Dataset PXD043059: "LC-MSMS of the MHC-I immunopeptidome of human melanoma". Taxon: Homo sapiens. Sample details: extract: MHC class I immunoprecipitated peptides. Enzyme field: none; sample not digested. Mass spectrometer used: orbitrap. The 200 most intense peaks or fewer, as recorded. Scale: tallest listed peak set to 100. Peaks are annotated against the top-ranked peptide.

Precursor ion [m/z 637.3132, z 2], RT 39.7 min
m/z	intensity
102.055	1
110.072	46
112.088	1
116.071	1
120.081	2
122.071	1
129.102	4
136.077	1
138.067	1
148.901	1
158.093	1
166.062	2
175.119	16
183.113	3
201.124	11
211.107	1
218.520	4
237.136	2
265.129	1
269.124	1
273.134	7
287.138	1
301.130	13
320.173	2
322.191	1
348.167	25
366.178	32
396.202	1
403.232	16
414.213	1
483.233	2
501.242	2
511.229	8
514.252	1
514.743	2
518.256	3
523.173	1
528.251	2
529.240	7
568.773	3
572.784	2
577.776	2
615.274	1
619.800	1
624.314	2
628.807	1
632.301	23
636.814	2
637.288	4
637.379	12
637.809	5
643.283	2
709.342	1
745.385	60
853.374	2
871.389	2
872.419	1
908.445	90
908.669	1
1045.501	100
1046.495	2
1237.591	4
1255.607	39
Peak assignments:
y(1) +R: 175.119
y(3) +VE: 403.232
y(4) +D: 518.256
y(5) +N: 632.301
y(6) +I: 745.385
y(7) +Y: 908.445
y(8) +H: 1045.501
y(9)++ +V: 572.784
b(3) +EVH: 366.178
b(4) +Y: 529.240
b(7) +IND: 871.389
y(1)-NH3: 158.093
y(2)-NH3: 287.138
y(5)-NH3: 615.274
y(8)-H2O++: 514.252
y(8)-NH3++: 514.743
b(2)-H2O: 211.107
b(3)-H2O: 348.167
b(4)-H2O: 511.229
b(5)-H2O: 624.314
b(7)-H2O: 853.374
a(1): 102.055
a(2): 201.124
a(4): 501.242
precursor-NH3++: 628.807
internal VH: 237.136
internal HY-CO: 273.134
internal HY: 301.130
internal HYI: 414.213
immonium H: 110.072
immonium R-NH3: 112.088
immonium Y: 136.077
Candidates:
#1 EVHYINDVER (very high)
Modified residues: none
Calculated mass: 1272.6099 Da
Error: +1.6 ppm
Bonds covered: 8 of 9
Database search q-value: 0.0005
From protein: Superkiller complex protein 2 (SKIC2, Q15477)
Protein positions: 424-433
Protein's organism: Homo sapiens